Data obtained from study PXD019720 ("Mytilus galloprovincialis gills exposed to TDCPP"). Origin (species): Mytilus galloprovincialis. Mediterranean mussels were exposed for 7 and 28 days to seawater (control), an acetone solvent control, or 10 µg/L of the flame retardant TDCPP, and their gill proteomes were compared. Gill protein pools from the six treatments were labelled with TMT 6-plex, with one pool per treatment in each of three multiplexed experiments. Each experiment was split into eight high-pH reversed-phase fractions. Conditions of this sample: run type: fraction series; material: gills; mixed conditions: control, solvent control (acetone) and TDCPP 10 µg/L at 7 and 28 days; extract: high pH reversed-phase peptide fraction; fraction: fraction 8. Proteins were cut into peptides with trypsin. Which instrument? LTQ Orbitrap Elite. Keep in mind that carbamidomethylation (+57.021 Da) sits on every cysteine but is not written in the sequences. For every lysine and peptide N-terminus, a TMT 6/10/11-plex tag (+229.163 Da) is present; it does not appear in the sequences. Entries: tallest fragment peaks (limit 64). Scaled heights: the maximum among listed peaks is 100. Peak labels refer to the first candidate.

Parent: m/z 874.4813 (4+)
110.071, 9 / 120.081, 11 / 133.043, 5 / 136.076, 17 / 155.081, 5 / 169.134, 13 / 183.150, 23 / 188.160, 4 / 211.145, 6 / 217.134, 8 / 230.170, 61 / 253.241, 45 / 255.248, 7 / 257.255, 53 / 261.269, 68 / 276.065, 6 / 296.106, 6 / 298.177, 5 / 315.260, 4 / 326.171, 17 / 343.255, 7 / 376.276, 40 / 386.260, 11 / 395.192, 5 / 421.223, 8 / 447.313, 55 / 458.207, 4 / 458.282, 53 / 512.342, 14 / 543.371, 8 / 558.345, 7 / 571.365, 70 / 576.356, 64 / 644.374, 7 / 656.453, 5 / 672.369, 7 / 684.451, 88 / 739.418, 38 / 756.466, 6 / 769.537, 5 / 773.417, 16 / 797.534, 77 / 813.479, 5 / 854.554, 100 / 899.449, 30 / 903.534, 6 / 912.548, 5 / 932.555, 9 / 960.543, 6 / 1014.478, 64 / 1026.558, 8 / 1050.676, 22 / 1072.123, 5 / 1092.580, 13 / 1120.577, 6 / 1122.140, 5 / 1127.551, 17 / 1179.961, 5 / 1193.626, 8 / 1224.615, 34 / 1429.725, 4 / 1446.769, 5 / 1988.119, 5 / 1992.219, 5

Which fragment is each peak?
[(376.276, "y1+"), (447.313, "y2+"), (576.356, "y3+"), (739.418, "y4+"), (899.449, "y5+"), (1014.478, "y6+"), (1127.551, "y7+"), (1224.615, "y8+"), (1092.580, "y15++"), (343.255, "b1+"), (458.282, "b2+"), (571.365, "b3+"), (684.451, "b4+"), (797.534, "b5+"), (854.554, "b6+"), (1050.676, "b8+"), (558.345, "y3-H2O+"), (903.534, "b13-NH3++"), (315.260, "a1+"), (543.371, "a3+"), (656.453, "a4+"), (769.537, "a5+"), (155.081, "internal-GP"), (183.150, "internal-PI-CO"), (211.145, "internal-PI"), (276.065, "internal-DC"), (298.177, "internal-PVT"), (326.171, "internal-PID"), (458.207, "internal-PVTC"), (512.342, "internal-GPK"), (672.369, "internal-CGPK"), (756.466, "internal-PKPFG"), (120.081, "imm F"), (133.043, "imm C(cam)"), (136.076, "imm Y"), (230.170, "intact tag")]

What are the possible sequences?
IDIILGPVTCGPKPFGFPIDCYEAK - 0.99

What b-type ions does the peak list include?
b1, b2, b3, b4, b5, b6 and b8.

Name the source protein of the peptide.
Fibrillin 1 (MGAL_10B052405, A0A8B6FCU4), residues 537 to 561.

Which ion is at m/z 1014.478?
The peak at m/z 1014.478 is y6+: the last 6 residues (DCYEAK), charge 1+.